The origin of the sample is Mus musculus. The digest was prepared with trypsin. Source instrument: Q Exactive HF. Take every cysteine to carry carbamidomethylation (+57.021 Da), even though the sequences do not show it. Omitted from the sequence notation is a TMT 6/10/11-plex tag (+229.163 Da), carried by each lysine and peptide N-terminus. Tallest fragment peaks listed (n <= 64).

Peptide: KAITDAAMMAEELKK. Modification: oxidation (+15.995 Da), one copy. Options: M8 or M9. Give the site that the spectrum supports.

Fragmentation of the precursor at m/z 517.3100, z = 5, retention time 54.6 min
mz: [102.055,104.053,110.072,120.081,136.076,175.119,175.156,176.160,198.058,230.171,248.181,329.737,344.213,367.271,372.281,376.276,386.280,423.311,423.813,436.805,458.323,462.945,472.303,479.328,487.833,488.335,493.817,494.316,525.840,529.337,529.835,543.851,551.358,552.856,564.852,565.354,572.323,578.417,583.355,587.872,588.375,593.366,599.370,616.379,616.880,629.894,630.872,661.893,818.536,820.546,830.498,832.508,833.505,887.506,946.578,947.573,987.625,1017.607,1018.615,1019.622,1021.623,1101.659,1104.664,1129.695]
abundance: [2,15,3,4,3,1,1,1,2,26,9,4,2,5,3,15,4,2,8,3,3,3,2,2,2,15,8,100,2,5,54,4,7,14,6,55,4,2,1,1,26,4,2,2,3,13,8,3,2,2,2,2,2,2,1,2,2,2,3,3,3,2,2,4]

b8++ at 630.872 and y7++ at 661.893 can be matched with the modification on M9, but not with it on M8. The location is M9: KAITDAAMM[+15.9949]AEELKK.

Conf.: confident
Interpreted peaks: b5++ (494.316), b7++ (565.354), b6++ (529.835), y6++ (588.375), whole tag (230.171), y4++ (488.335), immonium M (104.053), y1 (376.276), y5++ (552.856), y7-CH4SO++ (629.894), y3++ (423.813), b8++ (630.872), y2++ (367.271), b3++ (386.280), b2++ (329.737), y5-H2O++ (543.851), b7 (1129.695), b4++ (436.805), y7++ (661.893), immonium E (102.055), y4-H2O++ (479.328), b5 (987.625)